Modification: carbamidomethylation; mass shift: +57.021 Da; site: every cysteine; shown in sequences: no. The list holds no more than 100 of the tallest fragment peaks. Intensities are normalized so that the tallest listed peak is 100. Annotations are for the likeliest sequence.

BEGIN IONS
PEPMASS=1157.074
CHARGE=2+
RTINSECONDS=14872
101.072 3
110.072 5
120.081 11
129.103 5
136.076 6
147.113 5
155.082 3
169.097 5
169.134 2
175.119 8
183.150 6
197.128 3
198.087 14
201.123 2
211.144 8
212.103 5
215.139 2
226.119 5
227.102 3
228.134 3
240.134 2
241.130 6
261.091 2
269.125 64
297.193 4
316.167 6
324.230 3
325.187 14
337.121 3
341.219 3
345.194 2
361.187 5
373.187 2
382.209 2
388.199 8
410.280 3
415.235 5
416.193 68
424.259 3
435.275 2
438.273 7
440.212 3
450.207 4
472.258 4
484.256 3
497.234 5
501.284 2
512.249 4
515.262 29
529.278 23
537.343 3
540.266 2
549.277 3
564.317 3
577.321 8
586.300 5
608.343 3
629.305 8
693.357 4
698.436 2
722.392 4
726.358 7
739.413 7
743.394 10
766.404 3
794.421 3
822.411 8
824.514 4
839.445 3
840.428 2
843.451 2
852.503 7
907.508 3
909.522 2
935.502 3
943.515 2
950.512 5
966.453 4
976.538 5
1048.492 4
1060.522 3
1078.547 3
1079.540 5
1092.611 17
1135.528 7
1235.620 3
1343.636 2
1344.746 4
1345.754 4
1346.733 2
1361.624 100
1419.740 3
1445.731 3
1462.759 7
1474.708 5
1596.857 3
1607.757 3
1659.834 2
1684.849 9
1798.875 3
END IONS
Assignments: imm F at 120.081, int. PA at 169.097, y1 at 175.119, int. PL-CO at 183.150, b2 at 198.087, int. PL at 211.144, int. NP at 212.103, int. PE at 227.102, a3 at 241.130, b3 at 269.125, int. PAF at 316.167, int. PLI at 324.230, int. NPL at 325.187, int. FVN at 361.187, a4 at 388.199, int. PAFV at 415.235, b4 at 416.193, int. VNPL at 424.259, y3 at 435.275, int. NPLI at 438.273, b5 at 515.262, int. PAFVN at 529.278, y4 at 564.317, b6 at 629.305, y5 at 693.357, b7 at 726.358, b8 at 839.445, b9-NH3 at 935.502, y8 at 1048.492, y9 at 1135.528, y11 at 1361.624, y12 at 1474.708, y14 at 1684.849, y15 at 1798.875
Assignment: (+43.01)-GPAFVNPLIPESPEEEELFR (99%)
Elemental formula: C105H157N25O34 | Calculated mass: 2312.1325 Da | Intensity explained: 65% | Bond coverage: 14 of 19 | Protein's organism: Homo sapiens

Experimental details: The sample comes from Homo sapiens. The sample: material: cell line; strain: SNU119. Proteins were cut into peptides with trypsin. How were the ions fragmented? By HCD.